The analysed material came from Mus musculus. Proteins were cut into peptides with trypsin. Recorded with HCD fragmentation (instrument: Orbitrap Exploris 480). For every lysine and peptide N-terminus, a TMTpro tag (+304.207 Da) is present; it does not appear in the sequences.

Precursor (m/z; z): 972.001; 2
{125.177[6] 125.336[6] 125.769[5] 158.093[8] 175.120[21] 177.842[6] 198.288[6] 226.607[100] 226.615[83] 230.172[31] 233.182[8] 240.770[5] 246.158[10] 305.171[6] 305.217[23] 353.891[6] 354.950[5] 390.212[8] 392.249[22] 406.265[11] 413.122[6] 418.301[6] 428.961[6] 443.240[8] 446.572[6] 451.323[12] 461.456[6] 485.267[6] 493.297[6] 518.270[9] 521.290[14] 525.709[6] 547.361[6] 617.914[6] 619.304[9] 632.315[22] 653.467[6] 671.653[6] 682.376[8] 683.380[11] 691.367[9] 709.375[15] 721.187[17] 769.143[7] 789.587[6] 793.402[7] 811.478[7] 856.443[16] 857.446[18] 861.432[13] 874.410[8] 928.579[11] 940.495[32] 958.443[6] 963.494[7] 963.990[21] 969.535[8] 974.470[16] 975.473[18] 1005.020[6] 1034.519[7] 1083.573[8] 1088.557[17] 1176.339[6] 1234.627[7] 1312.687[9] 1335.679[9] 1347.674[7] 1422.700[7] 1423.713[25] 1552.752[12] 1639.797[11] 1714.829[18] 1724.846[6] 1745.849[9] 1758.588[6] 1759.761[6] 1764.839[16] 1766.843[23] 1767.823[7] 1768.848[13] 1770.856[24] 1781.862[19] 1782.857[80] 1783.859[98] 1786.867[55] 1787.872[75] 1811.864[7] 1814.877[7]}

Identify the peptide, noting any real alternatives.
SESTFLNVENQNTR [confident]

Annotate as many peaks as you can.
175.120: y1 +R, 390.212: y3 +NT, 518.270: y4 +Q, 632.315: y5 +N, 974.470: y8 +NVE, 1234.627: y10 +FL, 1335.679: y11 +T, 1422.700: y12 +S, 392.249: b1 +S, 521.290: b2 +E, 709.375: b4 +ST, 856.443: b5 +F, 969.535: b6 +L, 1083.573: b7 +N, 158.093: y1-NH3, 691.367: b4-H2O, 493.297: a2, 963.494: precursor-NH3^2, 305.217: tag ion, 975.473: y8 13C

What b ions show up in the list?
b1, b2, b4, b5, b6 and b7.

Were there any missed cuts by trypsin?
Zero.